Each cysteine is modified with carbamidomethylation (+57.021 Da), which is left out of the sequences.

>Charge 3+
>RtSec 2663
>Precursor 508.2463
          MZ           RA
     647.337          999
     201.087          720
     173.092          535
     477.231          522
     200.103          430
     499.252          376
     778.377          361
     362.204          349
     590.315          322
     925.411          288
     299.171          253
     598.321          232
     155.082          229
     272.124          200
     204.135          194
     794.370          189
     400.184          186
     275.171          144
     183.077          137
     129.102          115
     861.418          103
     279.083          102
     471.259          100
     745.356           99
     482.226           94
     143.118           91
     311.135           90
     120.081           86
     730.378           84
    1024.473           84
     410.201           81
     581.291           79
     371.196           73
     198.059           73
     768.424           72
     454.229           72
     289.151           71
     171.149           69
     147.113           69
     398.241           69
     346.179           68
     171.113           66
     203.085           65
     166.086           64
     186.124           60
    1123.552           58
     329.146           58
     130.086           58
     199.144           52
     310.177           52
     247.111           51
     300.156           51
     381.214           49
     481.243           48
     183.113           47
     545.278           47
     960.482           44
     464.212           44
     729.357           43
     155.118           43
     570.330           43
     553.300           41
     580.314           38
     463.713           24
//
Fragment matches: 147.113 = y1+ | 204.135 = y2+ | 275.171 = y3+ | 362.204 = y4+ | 477.231 = y5+ | 590.315 = y6+ | 647.337 = y7+ | 778.377 = y8+ | 925.411 = y9+ | 1024.473 = y10+ | 1123.552 = y11+ | 201.087 = b2+ | 272.124 = b3+ | 400.184 = b4+ | 499.252 = b5+ | 598.321 = b6+ | 745.356 = b7+ | 129.102 = y1-H2O+ | 130.086 = y1-NH3+ | 186.124 = y2-H2O+ | 861.418 = y9-CH4SO+ | 960.482 = y10-CH4SO+ | 183.077 = b2-H2O+ | 481.243 = b5-H2O+ | 482.226 = b5-NH3+ | 580.314 = b6-H2O+ | 581.291 = b6-NH3+ | 173.092 = a2+ | 471.259 = a5+ | 570.330 = a6+ | 143.118 = internal GL-CO | 171.113 = internal GL | 171.149 = internal VV-CO | 199.144 = internal VV | 200.103 = internal AQ | 247.111 = internal VM[Oxidation] | 279.083 = internal M[Oxidation]M | 299.171 = internal AQV | 311.135 = internal EAQ-H2O | 329.146 = internal EAQ | 346.179 = internal VVM[Oxidation] | 398.241 = internal AQVV
Likeliest peptide: AEAQVVM[Oxidation]MGLDSAGK (55%) or AEAQVVMM[Oxidation]GLDSAGK (45%)
The fragments leave the site open.
From protein: ADP-ribosylation factor-like protein 11 (ARL11, Q969Q4)
Residues: 11-25
Taxon: Homo sapiens
Precursor neutral mass: 1521.717 Da

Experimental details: The sample material stems from Homo sapiens. The proteins underwent trypsin digestion. Fragmentation method: HCD.